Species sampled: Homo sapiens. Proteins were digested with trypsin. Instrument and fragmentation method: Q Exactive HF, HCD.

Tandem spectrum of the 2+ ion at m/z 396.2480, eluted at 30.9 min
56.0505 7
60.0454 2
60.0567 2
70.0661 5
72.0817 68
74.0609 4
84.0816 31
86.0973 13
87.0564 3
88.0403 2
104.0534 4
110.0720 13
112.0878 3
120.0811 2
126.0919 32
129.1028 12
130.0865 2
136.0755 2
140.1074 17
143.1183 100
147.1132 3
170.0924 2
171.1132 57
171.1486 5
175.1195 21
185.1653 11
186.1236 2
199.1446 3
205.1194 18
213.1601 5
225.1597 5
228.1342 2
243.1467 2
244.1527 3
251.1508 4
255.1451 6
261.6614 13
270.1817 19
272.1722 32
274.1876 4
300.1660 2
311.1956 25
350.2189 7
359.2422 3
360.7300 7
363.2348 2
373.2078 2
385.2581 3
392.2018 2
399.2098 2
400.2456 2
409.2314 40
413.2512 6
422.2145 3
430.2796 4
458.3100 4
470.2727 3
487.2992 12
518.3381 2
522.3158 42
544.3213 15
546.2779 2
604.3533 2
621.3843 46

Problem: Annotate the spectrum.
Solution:
y1 175.12
y2 272.17
y3 409.23
y4 522.32
y4^2+ 261.66
y5 621.38
y5^2+ 311.20
y6^2+ 360.73
b2 171.11
b3 270.18
y2-NH3 255.15
y3-NH3 392.20
y5-NH3 604.35
a2 143.12
internal VV-CO 171.15
internal VL-CO 185.17
internal VV 199.14
internal VL 213.16
internal LH 251.15
internal VLH 350.22
imm(P) 70.07
imm(V) 72.08
imm(L/I) 86.10
imm(H) 110.07
imm(R-NH3) 112.09

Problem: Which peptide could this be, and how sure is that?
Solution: AVVLHPR
Certainty: 99%

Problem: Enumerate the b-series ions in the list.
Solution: b2 and b3.

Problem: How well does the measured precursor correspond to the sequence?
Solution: The error is +0.1 ppm, given a calculated m/z of 396.2480.

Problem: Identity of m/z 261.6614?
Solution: The m/z 261.6614 peak is y4^2+, meaning the last 4 residues (LHPR), charge 2+.